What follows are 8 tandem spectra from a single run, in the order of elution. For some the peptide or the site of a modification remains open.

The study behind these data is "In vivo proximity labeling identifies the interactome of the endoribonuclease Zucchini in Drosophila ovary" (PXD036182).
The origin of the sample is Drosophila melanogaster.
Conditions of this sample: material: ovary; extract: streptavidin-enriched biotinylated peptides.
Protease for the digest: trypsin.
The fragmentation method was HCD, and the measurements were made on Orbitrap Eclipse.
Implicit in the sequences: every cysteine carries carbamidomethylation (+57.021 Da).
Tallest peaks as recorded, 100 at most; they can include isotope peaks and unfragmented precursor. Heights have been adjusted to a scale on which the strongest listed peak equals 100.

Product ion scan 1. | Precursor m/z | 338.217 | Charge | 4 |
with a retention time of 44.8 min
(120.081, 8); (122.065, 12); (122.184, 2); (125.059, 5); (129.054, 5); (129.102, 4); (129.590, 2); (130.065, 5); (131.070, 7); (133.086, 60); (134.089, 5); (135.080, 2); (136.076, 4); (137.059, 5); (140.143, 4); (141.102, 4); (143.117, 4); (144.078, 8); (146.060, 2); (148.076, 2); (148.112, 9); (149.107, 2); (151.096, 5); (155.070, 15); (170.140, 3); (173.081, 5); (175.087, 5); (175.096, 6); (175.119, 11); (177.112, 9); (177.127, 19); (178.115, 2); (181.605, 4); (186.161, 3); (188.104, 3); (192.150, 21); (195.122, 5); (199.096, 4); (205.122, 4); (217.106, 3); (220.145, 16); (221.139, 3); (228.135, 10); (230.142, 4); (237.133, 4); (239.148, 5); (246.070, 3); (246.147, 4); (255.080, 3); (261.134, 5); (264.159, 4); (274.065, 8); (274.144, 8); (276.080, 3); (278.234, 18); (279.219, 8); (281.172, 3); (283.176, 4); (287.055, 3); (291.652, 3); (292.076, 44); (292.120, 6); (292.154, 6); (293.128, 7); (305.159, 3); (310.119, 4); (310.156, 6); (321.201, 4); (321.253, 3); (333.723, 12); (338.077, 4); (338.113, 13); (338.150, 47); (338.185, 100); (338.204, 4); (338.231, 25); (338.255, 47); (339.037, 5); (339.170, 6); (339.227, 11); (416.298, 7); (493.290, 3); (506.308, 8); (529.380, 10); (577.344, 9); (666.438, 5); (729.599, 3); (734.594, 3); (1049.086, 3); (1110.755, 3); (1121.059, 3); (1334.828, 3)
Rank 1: LNMILVHILKR
Confidence: probable
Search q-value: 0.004; Species: Drosophila melanogaster; Order not shown by the fragments: L1-N2, M3-V6, L9-K10
Assigned peaks:
y1: 175.119
y3: 416.298
y4: 529.380
y5: 666.438
y5++: 333.723
b2: 228.135

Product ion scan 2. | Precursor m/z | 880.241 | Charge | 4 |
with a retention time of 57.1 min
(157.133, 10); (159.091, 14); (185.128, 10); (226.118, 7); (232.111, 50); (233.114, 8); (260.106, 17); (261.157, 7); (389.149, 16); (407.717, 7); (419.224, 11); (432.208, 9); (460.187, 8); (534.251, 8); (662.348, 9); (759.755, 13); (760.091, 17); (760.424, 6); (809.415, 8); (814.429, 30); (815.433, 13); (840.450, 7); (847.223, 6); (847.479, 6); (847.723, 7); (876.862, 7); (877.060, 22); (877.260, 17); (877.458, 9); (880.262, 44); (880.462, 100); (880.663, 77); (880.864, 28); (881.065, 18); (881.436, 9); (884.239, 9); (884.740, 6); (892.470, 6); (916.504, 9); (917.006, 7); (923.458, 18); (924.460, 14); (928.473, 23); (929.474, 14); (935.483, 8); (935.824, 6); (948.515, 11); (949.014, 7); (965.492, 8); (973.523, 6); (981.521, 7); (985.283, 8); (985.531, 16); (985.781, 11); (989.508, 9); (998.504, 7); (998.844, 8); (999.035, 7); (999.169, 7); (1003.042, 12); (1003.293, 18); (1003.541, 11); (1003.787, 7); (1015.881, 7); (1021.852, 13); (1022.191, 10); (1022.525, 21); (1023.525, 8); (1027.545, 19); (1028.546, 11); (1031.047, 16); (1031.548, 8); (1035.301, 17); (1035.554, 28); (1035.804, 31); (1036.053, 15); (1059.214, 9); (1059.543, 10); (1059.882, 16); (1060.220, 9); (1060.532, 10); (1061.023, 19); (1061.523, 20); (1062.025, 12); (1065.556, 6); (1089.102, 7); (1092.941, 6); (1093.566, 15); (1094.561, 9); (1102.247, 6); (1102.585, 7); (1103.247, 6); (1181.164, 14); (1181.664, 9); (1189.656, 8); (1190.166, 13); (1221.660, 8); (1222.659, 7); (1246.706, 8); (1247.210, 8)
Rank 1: ALTGGIAMLFKKNKVTQLTGFGTIVNPNEVEVK
Confidence: possible
Assigned peaks:
y7: 814.429
y7++: 407.717
y8: 928.473
y9: 1027.545
y18++: 973.523
b2: 185.128
b22+++: 759.755
b23++: 1189.656
b23-NH3++: 1181.164
a2: 157.133
b22+++ M+1: 760.091
b22+++ M+2: 760.424
y7 M+1: 815.433
y8 M+1: 929.474
y9 M+1: 1028.546
b23-NH3++ M+1: 1181.664
b23++ M+1: 1190.166

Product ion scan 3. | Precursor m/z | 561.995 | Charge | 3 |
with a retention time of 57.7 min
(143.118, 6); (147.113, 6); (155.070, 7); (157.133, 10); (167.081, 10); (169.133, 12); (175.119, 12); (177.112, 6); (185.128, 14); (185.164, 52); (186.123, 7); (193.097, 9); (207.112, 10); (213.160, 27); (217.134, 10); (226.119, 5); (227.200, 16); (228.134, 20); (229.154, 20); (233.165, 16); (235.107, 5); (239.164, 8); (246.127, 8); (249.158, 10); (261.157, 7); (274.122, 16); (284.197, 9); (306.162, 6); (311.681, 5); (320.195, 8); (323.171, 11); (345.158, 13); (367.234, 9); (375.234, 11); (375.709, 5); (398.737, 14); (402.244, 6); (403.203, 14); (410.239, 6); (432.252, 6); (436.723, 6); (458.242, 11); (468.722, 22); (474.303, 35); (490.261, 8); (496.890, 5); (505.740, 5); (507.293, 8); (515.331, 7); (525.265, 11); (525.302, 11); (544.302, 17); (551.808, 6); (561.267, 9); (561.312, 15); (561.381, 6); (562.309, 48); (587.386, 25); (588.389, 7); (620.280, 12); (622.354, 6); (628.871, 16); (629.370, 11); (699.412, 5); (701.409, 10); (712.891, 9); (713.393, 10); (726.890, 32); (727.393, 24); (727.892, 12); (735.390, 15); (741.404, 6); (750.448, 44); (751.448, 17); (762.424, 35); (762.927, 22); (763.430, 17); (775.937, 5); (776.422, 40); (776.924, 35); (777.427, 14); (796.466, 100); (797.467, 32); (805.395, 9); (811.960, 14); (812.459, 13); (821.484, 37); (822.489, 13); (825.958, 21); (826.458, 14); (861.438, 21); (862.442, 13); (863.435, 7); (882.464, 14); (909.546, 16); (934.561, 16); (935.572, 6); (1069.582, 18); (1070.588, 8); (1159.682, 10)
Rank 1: VQLSPPQLAYIVVTR
Confidence: probable
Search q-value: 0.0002; Species: Drosophila melanogaster; Order not shown by the fragments: V1-Q2, L3-S4, Q7-L8, V13-T14
Assigned peaks:
y1: 175.119
y3: 375.234
y4: 474.303
y5: 587.386
y6: 750.448
y7: 821.484
y10: 1159.682
y11++: 628.871
b2: 228.134
b5: 525.302
b6: 622.354
y7-H2O++: 402.244
b4-H2O: 410.239
b5-H2O: 507.293
internal-PPQ: 323.171
y5 M+1: 588.389
y11++ M+1: 629.370
y6 M+1: 751.448
y7 M+1: 822.489

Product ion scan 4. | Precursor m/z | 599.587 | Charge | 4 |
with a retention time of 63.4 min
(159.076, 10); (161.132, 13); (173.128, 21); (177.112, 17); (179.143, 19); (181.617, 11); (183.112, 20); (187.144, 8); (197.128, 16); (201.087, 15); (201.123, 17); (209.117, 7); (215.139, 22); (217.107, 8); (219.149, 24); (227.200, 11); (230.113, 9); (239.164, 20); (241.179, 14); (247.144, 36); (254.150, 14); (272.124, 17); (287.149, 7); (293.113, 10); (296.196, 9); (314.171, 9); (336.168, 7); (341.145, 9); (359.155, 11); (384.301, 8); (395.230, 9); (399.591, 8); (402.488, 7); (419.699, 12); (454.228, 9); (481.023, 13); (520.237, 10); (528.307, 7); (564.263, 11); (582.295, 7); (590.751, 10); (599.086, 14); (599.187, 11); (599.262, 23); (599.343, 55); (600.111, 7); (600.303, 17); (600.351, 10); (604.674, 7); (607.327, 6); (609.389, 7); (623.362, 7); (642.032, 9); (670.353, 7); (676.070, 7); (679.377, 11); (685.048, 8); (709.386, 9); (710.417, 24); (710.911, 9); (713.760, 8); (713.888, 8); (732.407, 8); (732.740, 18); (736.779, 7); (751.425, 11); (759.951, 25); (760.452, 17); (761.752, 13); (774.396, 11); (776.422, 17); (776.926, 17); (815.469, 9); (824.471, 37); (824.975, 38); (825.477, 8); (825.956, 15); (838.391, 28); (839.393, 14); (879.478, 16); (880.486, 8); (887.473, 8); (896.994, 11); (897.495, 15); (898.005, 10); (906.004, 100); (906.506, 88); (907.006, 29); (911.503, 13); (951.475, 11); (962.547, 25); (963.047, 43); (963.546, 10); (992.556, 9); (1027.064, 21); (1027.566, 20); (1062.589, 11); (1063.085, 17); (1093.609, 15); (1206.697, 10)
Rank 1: LSAAEIYEVALRLKESGVATFK
Confidence: confident
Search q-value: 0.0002; Species: Drosophila melanogaster; Order not shown by the fragments: L1-S2, A10-E15, S16-A19, T20-K22
Assigned peaks:
y3: 395.230
y7: 709.386
y13++: 710.417
y14++: 759.951
y15++: 824.471
y16++: 906.004
y17++: 962.547
y17+++: 642.032
y18++: 1027.064
y18+++: 685.048
y19++: 1062.589
y20+++: 732.407
b2: 201.123
y15-H2O++: 815.469
y16-H2O++: 896.994
y16-NH3++: 897.495
b2-H2O: 183.112
b3-H2O: 254.150
b5-H2O: 454.228
a2: 173.128
internal-SAA: 230.113
internal-AAE: 272.124
internal-AEI: 314.171
internal-SAAE: 359.155
y20+++ M+1: 732.740
y14++ M+1: 760.452
y15++ M+1: 824.975
y15++ M+2: 825.477
y16++ M+1: 906.506
y16++ M+2: 907.006
y17++ M+1: 963.047
y17++ M+2: 963.546
y18++ M+1: 1027.566
y19++ M+1: 1063.085

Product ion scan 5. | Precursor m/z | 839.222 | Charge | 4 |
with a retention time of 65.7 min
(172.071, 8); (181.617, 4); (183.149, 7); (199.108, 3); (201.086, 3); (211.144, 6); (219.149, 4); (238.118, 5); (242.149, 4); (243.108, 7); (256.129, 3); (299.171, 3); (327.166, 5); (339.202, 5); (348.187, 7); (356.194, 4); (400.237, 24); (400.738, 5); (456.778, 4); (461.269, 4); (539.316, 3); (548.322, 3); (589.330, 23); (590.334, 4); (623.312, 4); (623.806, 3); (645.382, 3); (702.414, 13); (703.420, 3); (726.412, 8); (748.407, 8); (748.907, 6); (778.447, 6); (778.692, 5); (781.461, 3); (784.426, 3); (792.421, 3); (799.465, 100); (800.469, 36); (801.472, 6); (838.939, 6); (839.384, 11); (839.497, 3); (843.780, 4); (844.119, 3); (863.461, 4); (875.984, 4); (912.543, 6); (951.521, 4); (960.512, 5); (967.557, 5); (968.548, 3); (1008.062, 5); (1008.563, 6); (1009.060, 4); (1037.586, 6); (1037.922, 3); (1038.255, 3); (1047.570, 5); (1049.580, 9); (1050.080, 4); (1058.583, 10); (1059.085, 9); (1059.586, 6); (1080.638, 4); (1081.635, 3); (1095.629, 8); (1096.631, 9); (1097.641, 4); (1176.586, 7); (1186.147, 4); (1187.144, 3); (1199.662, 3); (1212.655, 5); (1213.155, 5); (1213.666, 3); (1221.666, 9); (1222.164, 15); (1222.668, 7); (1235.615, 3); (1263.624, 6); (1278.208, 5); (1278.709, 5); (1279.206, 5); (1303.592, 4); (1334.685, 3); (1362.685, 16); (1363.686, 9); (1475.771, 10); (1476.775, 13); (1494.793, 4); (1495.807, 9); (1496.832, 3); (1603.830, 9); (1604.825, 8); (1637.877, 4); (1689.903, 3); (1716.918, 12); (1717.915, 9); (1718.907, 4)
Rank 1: VFSVLREESESVLQLKGLTPTGALPLGALSGGK
Confidence: confident
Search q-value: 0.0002; Order not shown by the fragments: V1-E8, S9-E10, K16-G17, P20-G22, G27-A28, S30-K33
Assigned peaks:
y4: 348.187
y5: 461.269
y7: 589.330
y8: 702.414
y9: 799.465
y9++: 400.237
y10: 912.543
y10++: 456.778
b8: 960.512
b10: 1176.586
b11: 1263.624
b12: 1362.685
b13: 1475.771
b14: 1603.830
b15: 1716.918
b17++: 951.521
b18++: 1008.062
b19++: 1058.583
b22++: 1186.147
b23++: 1221.666
b24++: 1278.208
y9-H2O: 781.461
y23-H2O++: 1080.638
b11-H2O++: 623.312
b19-H2O++: 1049.580
b23-H2O++: 1212.655
a2: 219.149
a12: 1334.685
internal-LP-CO: 183.149
internal-TP: 199.108
internal-LP: 211.144
internal-PTG-H2O: 238.118
internal-LQ: 242.149
internal-PTG: 256.129
internal-PTGA: 327.166
internal-GALP: 339.202
internal-PLGALS: 539.316
y9++ M+1: 400.738
y7 M+1: 590.334
y8 M+1: 703.420
y9 M+1: 800.469
y9 M+2: 801.472
b18++ M+1: 1008.563
b18++ M+2: 1009.060
b19-H2O++ M+1: 1050.080
b19++ M+1: 1059.085
b19++ M+2: 1059.586
b23-H2O++ M+1: 1213.155
b23-H2O++ M+2: 1213.666
b23++ M+1: 1222.164
b23++ M+2: 1222.668
b24++ M+1: 1278.709
b24++ M+2: 1279.206
b12 M+1: 1363.686
b13 M+1: 1476.775
b14 M+1: 1604.825
b15 M+1: 1717.915
b15 M+2: 1718.907

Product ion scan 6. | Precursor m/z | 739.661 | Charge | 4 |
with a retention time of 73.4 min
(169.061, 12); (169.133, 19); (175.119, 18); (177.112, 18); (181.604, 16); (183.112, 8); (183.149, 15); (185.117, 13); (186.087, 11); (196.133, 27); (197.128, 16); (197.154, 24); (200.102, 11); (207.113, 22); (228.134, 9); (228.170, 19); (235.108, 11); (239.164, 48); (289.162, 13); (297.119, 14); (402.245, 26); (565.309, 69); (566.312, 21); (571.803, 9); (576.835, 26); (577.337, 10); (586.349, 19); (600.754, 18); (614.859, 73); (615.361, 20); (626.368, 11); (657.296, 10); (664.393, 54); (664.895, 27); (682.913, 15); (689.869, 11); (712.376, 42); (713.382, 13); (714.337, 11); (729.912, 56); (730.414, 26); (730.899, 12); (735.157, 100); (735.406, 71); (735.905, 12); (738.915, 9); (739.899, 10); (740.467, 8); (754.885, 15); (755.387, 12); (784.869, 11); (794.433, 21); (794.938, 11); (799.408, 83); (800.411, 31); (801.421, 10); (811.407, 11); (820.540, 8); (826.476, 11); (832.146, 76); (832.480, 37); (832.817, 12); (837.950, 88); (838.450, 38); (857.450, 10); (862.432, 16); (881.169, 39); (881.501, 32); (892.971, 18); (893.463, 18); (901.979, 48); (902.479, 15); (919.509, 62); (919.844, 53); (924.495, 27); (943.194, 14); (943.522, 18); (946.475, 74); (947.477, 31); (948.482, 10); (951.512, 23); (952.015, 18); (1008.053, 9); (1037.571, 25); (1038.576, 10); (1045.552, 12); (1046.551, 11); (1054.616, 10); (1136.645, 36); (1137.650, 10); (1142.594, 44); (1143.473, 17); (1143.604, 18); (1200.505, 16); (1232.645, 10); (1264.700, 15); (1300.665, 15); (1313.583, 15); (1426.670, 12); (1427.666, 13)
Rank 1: QADFPLRILVQSEMVGAIIGRQGSTIR
Confidence: confident
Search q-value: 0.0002; Species: Drosophila melanogaster; Order not shown by the fragments: P5-I8, A17-I26
Assigned peaks:
y1: 175.119
y11++: 586.349
y12++: 614.859
y13++: 664.393
y14++: 729.912
y15++: 794.433
y16++: 837.950
y17++: 901.979
y18++: 951.512
y19++: 1008.053
y23+++: 832.146
y24+++: 881.169
y25+++: 919.509
y26+++: 943.194
b2: 200.102
b16++: 892.971
y8-NH3: 857.450
b3-H2O: 297.119
b7-NH3: 811.407
b8-NH3: 924.495
b9-NH3: 1037.571
b10-NH3: 1136.645
b11-NH3: 1264.700
prec-H2O++++: 735.157
prec-NH3++++: 735.406
internal-QG: 186.087
internal-VQ: 228.134
y12++ M+1: 615.361
y13++ M+1: 664.895
y14++ M+1: 730.414
y15++ M+1: 794.938
y23+++ M+1: 832.480
y23+++ M+2: 832.817
y16++ M+1: 838.450
y24+++ M+1: 881.501
y17++ M+1: 902.479
y25+++ M+1: 919.844
y26+++ M+1: 943.522
y18++ M+1: 952.015
b9-NH3 M+1: 1038.576
b10-NH3 M+1: 1137.650

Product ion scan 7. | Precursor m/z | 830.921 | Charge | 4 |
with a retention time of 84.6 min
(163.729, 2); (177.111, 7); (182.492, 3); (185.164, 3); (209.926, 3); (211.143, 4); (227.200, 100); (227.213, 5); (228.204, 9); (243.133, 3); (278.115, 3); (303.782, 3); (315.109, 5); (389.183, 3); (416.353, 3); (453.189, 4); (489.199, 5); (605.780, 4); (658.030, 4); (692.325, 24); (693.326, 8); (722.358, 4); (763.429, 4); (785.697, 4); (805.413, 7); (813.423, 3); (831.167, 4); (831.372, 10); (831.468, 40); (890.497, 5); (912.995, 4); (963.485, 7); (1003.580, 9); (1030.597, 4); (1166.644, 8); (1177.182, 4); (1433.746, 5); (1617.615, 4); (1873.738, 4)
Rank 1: LLSKGYEVLYLVEAVDEYCISALPEFDGK
Confidence: possible
Assigned peaks:
y6: 692.325
y7: 805.413
y9: 963.485
b8: 890.497
b9: 1003.580
b10: 1166.644
internal-PEFD: 489.199
y6 M+1: 693.326

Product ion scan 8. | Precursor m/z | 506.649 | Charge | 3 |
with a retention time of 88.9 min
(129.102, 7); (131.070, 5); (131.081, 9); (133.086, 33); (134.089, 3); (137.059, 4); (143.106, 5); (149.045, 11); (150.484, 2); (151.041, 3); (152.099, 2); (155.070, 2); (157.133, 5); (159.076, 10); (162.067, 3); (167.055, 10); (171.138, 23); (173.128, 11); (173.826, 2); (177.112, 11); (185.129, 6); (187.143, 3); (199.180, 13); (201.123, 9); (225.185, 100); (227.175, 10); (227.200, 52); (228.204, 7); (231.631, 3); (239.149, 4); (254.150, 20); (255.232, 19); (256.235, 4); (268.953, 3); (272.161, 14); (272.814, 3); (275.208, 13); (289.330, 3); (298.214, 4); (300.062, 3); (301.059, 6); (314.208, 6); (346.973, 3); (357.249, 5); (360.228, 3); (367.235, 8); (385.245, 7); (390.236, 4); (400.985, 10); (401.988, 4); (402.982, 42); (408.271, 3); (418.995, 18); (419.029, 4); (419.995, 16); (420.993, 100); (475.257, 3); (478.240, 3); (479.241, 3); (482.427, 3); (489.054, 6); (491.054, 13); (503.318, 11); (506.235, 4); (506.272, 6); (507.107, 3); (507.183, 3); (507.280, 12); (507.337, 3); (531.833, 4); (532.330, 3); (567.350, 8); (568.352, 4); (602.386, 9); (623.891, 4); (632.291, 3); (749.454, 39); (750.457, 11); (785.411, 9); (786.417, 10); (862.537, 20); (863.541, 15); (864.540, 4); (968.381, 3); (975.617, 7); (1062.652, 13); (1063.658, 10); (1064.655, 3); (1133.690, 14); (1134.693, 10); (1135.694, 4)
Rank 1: ASLLASIIFVLDKK
Confidence: confident
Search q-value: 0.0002; Order not shown by the fragments: A1-S2
Assigned peaks:
y2: 275.208
y3: 390.236
y4: 503.318
y5: 602.386
y6: 749.454
y7: 862.537
y8: 975.617
y9: 1062.652
y9++: 531.833
y10: 1133.690
y10++: 567.350
y11++: 623.891
b2: 159.076
b3: 272.161
b4: 385.245
y1-H2O: 129.102
b3-H2O: 254.150
b4-H2O: 367.235
a2: 131.081
a4: 357.249
internal-LLA: 298.214
internal-SLL: 314.208
internal-IFV: 360.228
internal-FVLD: 475.257
y9++ M+1: 532.330
y6 M+1: 750.457
y7 M+1: 863.541
y7 M+2: 864.540
y9 M+1: 1063.658
y9 M+2: 1064.655
y10 M+1: 1134.693
y10 M+2: 1135.694